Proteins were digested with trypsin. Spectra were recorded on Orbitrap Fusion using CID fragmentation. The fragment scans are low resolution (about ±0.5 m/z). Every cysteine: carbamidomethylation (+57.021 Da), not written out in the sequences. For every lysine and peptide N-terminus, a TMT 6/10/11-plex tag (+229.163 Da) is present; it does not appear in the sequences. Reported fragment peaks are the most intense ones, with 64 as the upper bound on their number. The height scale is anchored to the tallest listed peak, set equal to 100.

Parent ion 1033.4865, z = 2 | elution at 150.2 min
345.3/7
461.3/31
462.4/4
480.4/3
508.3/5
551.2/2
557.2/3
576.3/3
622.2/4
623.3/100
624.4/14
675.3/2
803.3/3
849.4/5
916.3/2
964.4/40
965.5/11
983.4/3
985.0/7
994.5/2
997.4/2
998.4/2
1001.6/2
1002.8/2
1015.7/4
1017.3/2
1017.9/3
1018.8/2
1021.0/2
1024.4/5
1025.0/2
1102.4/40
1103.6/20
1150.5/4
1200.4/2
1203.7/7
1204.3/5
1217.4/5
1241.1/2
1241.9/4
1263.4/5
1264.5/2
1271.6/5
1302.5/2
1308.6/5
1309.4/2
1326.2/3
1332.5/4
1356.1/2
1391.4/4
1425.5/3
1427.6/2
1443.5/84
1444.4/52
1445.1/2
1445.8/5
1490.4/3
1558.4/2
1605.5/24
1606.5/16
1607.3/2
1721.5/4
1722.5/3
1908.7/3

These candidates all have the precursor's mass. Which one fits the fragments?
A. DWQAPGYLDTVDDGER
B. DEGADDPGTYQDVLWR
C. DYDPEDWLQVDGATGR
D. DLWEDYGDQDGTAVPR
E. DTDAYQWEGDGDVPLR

C, which is DYDPEDWLQVDGATGR. Compare the matched b and y ions: 2 for A, 3 for B, 20 for C, 4 for D and 3 for E.

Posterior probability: 0.99
Peaks accounted for: 461.3 y5, 576.3 y6, 675.3 y7, 803.3 y8, 1102.4 y10, 1217.4 y11, 1443.5 y13, 345.3 b1, 508.3 b2, 623.3 b3, 849.4 b5, 964.4 b6, 1150.5 b7, 1263.4 b8, 1391.4 b9, 1605.5 b11, 480.4 a2, 462.4 y5 isotope, 624.4 b3 isotope, 965.5 b6 isotope, 1103.6 y10 isotope, 1264.5 b8 isotope, 1444.4 y13 isotope, 1606.5 b11 isotope